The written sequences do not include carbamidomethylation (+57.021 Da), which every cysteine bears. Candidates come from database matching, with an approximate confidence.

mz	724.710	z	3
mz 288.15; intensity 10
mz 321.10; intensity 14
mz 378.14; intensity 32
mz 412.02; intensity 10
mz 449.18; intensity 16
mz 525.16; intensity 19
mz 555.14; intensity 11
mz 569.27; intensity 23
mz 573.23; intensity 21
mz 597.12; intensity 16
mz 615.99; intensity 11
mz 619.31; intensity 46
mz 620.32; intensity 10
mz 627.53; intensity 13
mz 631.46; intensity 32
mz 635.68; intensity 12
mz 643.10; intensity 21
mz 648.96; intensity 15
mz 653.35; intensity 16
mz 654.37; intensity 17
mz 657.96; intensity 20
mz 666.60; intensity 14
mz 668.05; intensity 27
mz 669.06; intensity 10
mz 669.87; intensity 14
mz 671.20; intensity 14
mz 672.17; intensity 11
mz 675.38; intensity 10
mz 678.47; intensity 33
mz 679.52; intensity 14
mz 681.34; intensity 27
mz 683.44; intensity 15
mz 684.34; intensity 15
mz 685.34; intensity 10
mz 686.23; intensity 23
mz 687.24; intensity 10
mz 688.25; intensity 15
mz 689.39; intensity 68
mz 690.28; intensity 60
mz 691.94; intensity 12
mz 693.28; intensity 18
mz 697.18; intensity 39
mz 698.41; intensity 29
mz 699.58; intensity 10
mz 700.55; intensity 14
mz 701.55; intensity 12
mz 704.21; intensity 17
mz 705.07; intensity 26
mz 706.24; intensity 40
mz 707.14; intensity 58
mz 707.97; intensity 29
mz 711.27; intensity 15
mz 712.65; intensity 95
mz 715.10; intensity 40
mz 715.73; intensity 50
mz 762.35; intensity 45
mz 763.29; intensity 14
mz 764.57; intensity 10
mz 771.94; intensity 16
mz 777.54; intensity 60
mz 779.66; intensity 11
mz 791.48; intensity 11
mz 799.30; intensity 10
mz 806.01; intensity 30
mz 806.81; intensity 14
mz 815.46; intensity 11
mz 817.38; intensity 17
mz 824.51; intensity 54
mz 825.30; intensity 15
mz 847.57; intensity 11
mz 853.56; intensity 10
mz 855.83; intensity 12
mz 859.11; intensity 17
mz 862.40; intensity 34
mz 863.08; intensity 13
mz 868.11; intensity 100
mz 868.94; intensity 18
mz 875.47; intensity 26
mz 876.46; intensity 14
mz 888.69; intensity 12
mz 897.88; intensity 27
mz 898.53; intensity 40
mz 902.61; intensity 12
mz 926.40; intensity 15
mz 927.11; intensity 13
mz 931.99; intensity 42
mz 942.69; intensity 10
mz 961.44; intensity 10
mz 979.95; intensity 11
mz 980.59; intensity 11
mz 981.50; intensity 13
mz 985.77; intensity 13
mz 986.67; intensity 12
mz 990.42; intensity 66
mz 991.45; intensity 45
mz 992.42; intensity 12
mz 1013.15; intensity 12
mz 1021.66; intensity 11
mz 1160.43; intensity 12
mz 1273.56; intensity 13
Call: (pyro)-QVVQSPENDIVYVVGIAGSSK
Estimated confidence: 99%
Formula: C96H154N24O33
Monoisotopic mass: 2171.1110 Da
Cleavages seen: 12 of 20
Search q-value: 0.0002
Observed mass: 2171.108 Da
Residues the ladder does not order: Q1-V2, P6-N8, D9-V11, S19-K21
Peaks accounted for: [(868.11, "y17++"), (777.54, "b14++"), (824.51, "y16++"), (619.31, "y7"), (931.99, "y18++"), (862.40, "b16++"), (678.47, "b12++"), (378.14, "y4"), (806.01, "b15++"), (897.88, "b17++"), (525.16, "b5"), (817.38, "y9"), (654.37, "y13++"), (449.18, "y5"), (597.12, "y12++ or b11++"), (926.40, "b18++"), (321.10, "y3"), (981.50, "y19++"), (980.59, "y10"), (620.32, "y7 iso1")]

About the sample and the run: The proteins had been digested by trypsin. Fragmentation | CID. Fragment masses are of low resolution, good to about 0.5 m/z.